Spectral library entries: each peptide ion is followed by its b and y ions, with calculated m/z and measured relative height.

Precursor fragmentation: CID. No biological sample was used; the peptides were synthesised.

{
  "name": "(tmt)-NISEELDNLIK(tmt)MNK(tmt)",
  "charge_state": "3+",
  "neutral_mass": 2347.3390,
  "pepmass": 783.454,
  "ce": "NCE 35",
  "peakList": [[344.213, 140, "b1"], [376.276, 140, "y1"], [457.297, 100, "b2"], [489.812, 100, "y4 2+"], [490.319, 160, "y2"], [544.329, 60, "b3"], [546.354, 110, "y5 2+"], [602.896, 100, "y6 2+"], [621.359, 220, "y3"], [659.918, 1000, "y7 2+"], [673.372, 130, "b4"], [717.431, 120, "y8 2+"], [773.973, 150, "y9 2+"], [802.414, 190, "b5"], [838.495, 130, "y10 2+"], [864.501, 300, "b11 2+"], [903.016, 80, "y11 2+"], [915.498, 120, "b6"], [930.021, 80, "b12 2+"], [946.532, 300, "y12 2+"], [978.617, 240, "y4"], [987.043, 110, "b13 2+"], [1003.074, 100, "y13 2+"], [1030.525, 480, "b7"], [1091.701, 110, "y5"], [1144.568, 100, "b8"], [1204.785, 20, "y6"], [1257.652, 70, "b9"], [1318.828, 20, "y7"], [1370.736, 50, "b10"], [1433.855, 20, "y8"]]
}

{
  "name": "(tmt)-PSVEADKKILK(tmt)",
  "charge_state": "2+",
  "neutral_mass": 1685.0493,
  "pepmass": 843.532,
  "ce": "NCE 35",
  "peakList": [[376.276, 1000, "y1"], [414.255, 500, "b2"], [478.766, 167, "b7 2+"], [489.360, 250, "y2"], [513.323, 250, "b3"], [587.374, 500, "y8 2+"], [602.444, 250, "y3"], [636.908, 917, "y9 2+"], [730.539, 167, "y4"], [956.525, 167, "b7"], [1173.740, 500, "y8"], [1272.809, 167, "y9"], [1310.788, 417, "b10"]]
}

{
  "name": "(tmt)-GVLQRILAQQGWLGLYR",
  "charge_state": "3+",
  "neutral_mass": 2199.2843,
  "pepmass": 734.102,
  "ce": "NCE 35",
  "peakList": [[287.192, 98, "b1"], [311.190, 24, "y5 2+"], [338.182, 49, "y2"], [386.260, 219, "b2"], [392.256, 219, "b5 2+"], [448.798, 122, "b6 2+"], [451.266, 49, "y3"], [496.769, 146, "y8 2+"], [499.344, 342, "b3"], [505.340, 244, "b7 2+"], [508.288, 317, "y4"], [540.858, 146, "b8 2+"], [596.317, 98, "y10 2+"], [604.887, 439, "b9 2+"], [621.372, 390, "y5"], [627.403, 219, "b4"], [652.859, 98, "y11 2+"], [668.917, 366, "b10 2+"], [697.427, 1000, "b11 2+"], [709.401, 317, "y12 2+"], [783.504, 171, "b5"], [787.452, 98, "y13 2+"], [790.467, 561, "b12 2+"], [807.451, 146, "y6"], [847.009, 683, "b13 2+"], [851.481, 98, "y14 2+"], [864.473, 780, "y7"], [875.520, 878, "b14 2+"], [896.588, 122, "b6"], [908.023, 195, "y15 2+"], [932.062, 854, "b15 2+"], [957.557, 195, "y16 2+"], [992.531, 463, "y8"], [1009.672, 73, "b7"], [1013.594, 756, "b16 2+"], [1080.709, 73, "b8"], [1120.590, 195, "y9"], [1191.627, 293, "y10"], [1208.768, 49, "b9"], [1304.711, 122, "y11"], [1417.795, 122, "y12"]]
}

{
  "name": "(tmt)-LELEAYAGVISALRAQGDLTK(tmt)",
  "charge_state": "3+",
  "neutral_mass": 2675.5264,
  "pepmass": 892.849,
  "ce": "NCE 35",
  "peakList": [[343.254, 100, "b1"], [376.276, 290, "y1"], [472.297, 190, "b2"], [477.323, 60, "y2"], [481.279, 10, "y7 2+"], [559.330, 50, "y8 2+"], [585.381, 90, "b3"], [590.407, 380, "y3"], [615.872, 40, "y9 2+"], [651.391, 60, "y10 2+"], [694.907, 80, "y11 2+"], [705.434, 110, "y4"], [714.424, 310, "b4"], [751.449, 90, "y12 2+"], [762.456, 160, "y5"], [785.461, 400, "b5"], [800.983, 90, "y13 2+"], [829.494, 290, "y14 2+"], [858.498, 330, "b14 2+"], [865.012, 380, "y15 2+"], [946.544, 230, "y16 2+"], [948.524, 120, "b6"], [958.046, 70, "b16 2+"], [961.552, 150, "y7"], [982.062, 360, "y17 2+"], [986.557, 90, "b17 2+"], [1019.561, 140, "b7"], [1044.070, 1000, "b18 2+"], [1046.584, 160, "y18 2+"], [1076.583, 140, "b8"], [1100.612, 110, "b19 2+"], [1103.126, 430, "y19 2+"], [1117.653, 70, "y8"], [1151.136, 150, "b20 2+"], [1167.647, 340, "y20 2+"], [1175.651, 140, "b9"], [1230.737, 50, "y9"], [1288.735, 50, "b10"], [1301.774, 30, "y10"], [1375.767, 20, "b11"], [1388.806, 30, "y11"], [1501.890, 30, "y12"], [1559.888, 20, "b13"], [1657.980, 20, "y14"], [1729.017, 20, "y15"]]
}

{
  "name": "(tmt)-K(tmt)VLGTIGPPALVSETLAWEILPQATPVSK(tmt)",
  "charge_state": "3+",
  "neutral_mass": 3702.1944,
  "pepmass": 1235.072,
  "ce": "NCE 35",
  "peakList": [[376.276, 20, "y1"], [463.308, 20, "y2"], [528.816, 10, "y8 2+"], [585.358, 10, "y9 2+"], [587.428, 10, "b1"], [612.908, 10, "b8 2+"], [659.429, 90, "y4"], [760.477, 40, "y5"], [803.029, 40, "b12 2+"], [831.514, 20, "y6"], [834.980, 20, "y13 2+"], [846.545, 20, "b13 2+"], [911.066, 20, "b14 2+"], [957.650, 10, "b5"], [959.572, 20, "y7"], [961.590, 40, "b15 2+"], [1006.567, 20, "y16 2+"], [1018.132, 60, "b16 2+"], [1050.083, 10, "y17 2+"], [1053.651, 220, "b17 2+"], [1056.625, 950, "y8"], [1070.734, 30, "b6"], [1099.617, 50, "y18 2+"], [1127.755, 80, "b7"], [1146.690, 150, "b18 2+"], [1156.159, 30, "y19 2+"], [1169.709, 200, "y9"], [1191.678, 90, "y20 2+"], [1211.212, 270, "b19 2+"], [1267.754, 520, "b20 2+"], [1282.793, 80, "y10"], [1288.730, 20, "y22 2+"], [1317.241, 10, "y23 2+"], [1321.861, 10, "b9"], [1324.296, 1000, "b21 2+"], [1372.822, 20, "b22 2+"], [1373.783, 10, "y24 2+"], [1411.836, 80, "y11"], [1424.307, 30, "y25 2+"], [1436.851, 30, "b23 2+"], [1472.370, 50, "b24 2+"], [1505.982, 10, "b11"], [1522.894, 190, "b25 2+"], [1597.915, 60, "y12"], [1605.050, 20, "b12"], [1620.954, 30, "b27 2+"], [1664.470, 30, "b28 2+"], [1668.952, 30, "y13"]]
}

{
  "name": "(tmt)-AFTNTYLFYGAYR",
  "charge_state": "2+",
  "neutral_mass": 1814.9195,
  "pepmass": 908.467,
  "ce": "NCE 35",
  "peakList": [[301.207, 292, "b1"], [338.182, 14, "y2"], [445.232, 28, "y7 2+"], [448.276, 292, "b2"], [466.241, 167, "y4"], [549.323, 139, "b3"], [577.287, 42, "y9 2+"], [629.304, 236, "y5"], [634.309, 28, "y10 2+"], [663.366, 375, "b4"], [684.833, 28, "y11 2+"], [758.367, 333, "y12 2+"], [764.414, 278, "b5"], [776.373, 972, "y6"], [889.457, 333, "y7"], [927.477, 403, "b6"], [1040.561, 1000, "b7"], [1052.520, 264, "y8"], [1153.568, 292, "y9"], [1187.630, 500, "b8"], [1267.611, 319, "y10"], [1350.693, 250, "b9"], [1368.658, 403, "y11"], [1407.715, 111, "b10"], [1478.752, 125, "b11"], [1515.727, 583, "y12"], [1641.815, 167, "b12"]]
}

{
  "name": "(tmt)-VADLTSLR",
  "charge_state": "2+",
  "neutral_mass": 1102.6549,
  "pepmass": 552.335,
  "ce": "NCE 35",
  "peakList": [[175.119, 90, "y1"], [288.203, 20, "y2"], [329.239, 100, "b1"], [375.235, 20, "y3"], [400.276, 90, "b2"], [476.283, 30, "y4"], [515.303, 1000, "b3"], [589.367, 850, "y5"], [628.387, 80, "b4"], [704.394, 50, "y6"], [729.434, 180, "b5"], [775.431, 180, "y7"], [816.466, 130, "b6"], [929.551, 100, "b7"]]
}

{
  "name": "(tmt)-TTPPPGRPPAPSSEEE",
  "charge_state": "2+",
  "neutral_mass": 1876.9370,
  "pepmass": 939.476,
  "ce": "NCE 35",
  "peakList": [[331.218, 180, "b1"], [432.266, 240, "b2"], [549.757, 10, "y10 2+"], [578.267, 10, "y11 2+"], [626.794, 20, "y12 2+"], [649.875, 20, "b11 2+"], [675.320, 110, "y13 2+"], [677.262, 120, "y6"], [723.424, 120, "b5"], [736.907, 20, "b13 2+"], [780.445, 50, "b6"], [801.428, 180, "b14 2+"], [845.352, 20, "y8"], [865.949, 190, "b15 2+"], [942.405, 20, "y9"], [1098.506, 20, "y10"], [1155.528, 60, "y11"], [1201.689, 60, "b10"], [1252.580, 150, "y12"], [1349.633, 180, "y13"], [1385.774, 10, "b12"], [1446.686, 1000, "y14"], [1547.734, 180, "y15"]]
}